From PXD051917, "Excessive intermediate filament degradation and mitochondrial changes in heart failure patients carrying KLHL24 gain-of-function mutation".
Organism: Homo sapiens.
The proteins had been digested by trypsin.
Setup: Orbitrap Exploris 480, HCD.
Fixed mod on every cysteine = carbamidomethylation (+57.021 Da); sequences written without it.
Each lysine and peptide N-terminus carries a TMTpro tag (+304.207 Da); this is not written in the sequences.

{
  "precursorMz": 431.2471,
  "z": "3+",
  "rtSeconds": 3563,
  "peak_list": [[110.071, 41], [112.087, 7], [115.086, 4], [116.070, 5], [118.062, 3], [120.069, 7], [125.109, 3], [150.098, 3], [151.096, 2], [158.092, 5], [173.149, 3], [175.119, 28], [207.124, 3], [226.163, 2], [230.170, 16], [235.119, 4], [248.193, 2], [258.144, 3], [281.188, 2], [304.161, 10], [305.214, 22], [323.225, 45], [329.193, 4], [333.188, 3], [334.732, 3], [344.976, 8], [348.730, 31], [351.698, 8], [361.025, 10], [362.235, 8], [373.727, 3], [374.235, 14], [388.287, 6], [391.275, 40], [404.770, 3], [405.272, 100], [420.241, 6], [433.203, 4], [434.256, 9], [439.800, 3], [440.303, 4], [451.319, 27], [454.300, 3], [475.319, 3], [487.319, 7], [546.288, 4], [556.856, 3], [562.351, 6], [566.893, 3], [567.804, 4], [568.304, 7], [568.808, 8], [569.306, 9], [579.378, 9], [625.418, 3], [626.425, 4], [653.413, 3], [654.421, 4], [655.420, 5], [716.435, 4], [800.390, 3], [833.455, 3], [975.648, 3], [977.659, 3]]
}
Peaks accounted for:
ion	m/z
y1 +R	175.119
y2 +E	304.161
y3 +E	433.203
y4 +I	546.288
y5²⁺ +R	351.698
b1 +G	362.235
b2 +L	475.319
b4²⁺ +DR	373.727
y1-NH3	158.092
y6-NH3	800.390
a3	562.351
imm(R-NH3)	112.087
tag ion	305.214
Likeliest peptide: GLDRIEER [highly likely, 90%]
PTMs: only the fixed ones
Elemental formula: C48[13C]7H95N15[15N]2O18
Calculated mass: 1290.7217 Da
Mass error: -1.7 ppm
Bond coverage: 7 of 7
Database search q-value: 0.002
Protein: Perilipin-2 (PLIN2, Q99541)
Order taken from the database: none